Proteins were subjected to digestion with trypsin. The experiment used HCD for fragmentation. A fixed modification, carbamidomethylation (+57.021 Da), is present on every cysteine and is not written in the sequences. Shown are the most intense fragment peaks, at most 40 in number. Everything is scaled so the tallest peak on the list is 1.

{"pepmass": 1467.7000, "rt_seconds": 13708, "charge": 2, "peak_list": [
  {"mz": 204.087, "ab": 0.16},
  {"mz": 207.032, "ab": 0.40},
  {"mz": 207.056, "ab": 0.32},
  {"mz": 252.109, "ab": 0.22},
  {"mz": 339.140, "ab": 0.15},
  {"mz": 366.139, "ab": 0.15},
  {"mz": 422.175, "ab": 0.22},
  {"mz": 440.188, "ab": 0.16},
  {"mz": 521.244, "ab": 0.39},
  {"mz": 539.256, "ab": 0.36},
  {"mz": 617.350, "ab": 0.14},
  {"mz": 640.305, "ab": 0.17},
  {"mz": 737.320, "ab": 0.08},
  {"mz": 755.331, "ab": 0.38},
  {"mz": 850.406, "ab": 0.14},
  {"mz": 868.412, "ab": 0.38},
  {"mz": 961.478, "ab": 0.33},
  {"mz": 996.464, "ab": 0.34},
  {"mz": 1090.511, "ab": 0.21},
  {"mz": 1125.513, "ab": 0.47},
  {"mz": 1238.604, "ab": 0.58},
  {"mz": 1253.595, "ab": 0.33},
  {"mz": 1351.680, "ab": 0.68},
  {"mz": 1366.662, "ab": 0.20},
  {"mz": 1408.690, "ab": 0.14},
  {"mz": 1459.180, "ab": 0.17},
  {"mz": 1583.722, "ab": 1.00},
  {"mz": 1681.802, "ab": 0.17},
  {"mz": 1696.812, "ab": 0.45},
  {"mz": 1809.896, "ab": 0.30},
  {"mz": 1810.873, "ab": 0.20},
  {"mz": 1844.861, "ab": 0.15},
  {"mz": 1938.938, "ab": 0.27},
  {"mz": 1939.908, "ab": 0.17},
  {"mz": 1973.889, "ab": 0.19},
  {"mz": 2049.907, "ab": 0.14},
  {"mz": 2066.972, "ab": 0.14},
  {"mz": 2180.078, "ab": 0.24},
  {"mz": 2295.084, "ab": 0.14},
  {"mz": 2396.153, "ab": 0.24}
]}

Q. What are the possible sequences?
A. GGHSTVTDLQELLGCLYESQEEELVK, probability 99%

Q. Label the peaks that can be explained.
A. b3+ 252.109; b4+ 339.140; b5-H2O+ 422.175; b5+ 440.188; b6-H2O+ 521.244; b6+ 539.256; y5+ 617.350; b7+ 640.305; b8-H2O+ 737.320; b8+ 755.331; b9-H2O+ 850.406; b9+ 868.412; y8+ 961.478; b10+ 996.464; y9+ 1090.511; b11+ 1125.513; b12+ 1238.604; y10+ 1253.595; b13+ 1351.680; y11+ 1366.662; b14+ 1408.690; parent-NH3++ 1459.180; y13+ 1583.722; b16+ 1681.802; y14+ 1696.812; y15+ 1809.896; b17+ 1844.861; y16+ 1938.938; b18+ 1973.889; y17+ 2066.972; y18+ 2180.078; y19+ 2295.084; y20+ 2396.153

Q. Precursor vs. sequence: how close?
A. Calc. m/z 1467.7055, error -3.7 ppm.

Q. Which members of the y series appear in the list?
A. y5, y8, y9, y10, y11, y13, y14, y15, y16, y17, y18, y19 and y20.

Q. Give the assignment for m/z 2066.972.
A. mz=2066.972; ion=y17+; description=the last 17 residues (QELLGCLYESQEEELVK), charge 1+